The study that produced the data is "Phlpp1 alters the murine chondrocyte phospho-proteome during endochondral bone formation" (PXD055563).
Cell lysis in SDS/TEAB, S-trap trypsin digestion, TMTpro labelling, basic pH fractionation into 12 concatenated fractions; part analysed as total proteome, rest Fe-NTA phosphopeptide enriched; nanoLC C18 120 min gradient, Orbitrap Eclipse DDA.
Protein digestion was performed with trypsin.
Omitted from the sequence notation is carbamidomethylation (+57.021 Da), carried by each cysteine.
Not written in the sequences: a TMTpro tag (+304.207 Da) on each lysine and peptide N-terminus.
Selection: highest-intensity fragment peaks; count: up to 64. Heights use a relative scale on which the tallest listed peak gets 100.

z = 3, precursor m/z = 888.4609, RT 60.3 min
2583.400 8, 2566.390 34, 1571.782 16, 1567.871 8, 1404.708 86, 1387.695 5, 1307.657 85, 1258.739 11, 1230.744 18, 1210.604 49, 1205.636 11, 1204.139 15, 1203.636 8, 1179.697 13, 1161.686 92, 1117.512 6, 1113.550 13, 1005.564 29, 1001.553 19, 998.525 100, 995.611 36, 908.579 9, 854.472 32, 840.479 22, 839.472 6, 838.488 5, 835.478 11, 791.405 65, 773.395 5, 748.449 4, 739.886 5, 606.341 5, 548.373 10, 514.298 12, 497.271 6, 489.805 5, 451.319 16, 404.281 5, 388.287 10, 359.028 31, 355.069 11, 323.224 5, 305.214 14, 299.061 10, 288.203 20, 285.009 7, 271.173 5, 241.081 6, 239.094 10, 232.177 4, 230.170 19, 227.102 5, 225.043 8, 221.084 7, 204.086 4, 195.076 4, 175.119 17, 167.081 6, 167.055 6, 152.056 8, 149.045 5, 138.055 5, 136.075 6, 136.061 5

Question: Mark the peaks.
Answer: y1 +R at 175.119; y2 +I at 288.203; y4 +PE at 514.298; y8 at 854.472; y10 +GS at 998.525; y11 +D at 1113.550; y12 +P at 1210.604; y13 +P at 1307.657; y14 +P at 1404.708; b3 +GNK at 908.579; b4 +S at 995.611; y2-NH3 at 271.173; y4-NH3 at 497.271; y14-NH3 at 1387.695; b6-H3PO4 at 1161.686; b7-H3PO4 at 1258.739; b10-H3PO4 at 1567.871; PE internal at 227.102; intact tag at 305.214

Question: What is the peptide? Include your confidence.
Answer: GNKSPS[+79.9663]PPPDGSPAATPEIR (strong)

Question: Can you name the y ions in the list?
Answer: y1, y2, y4, y8, y10, y11, y12, y13 and y14.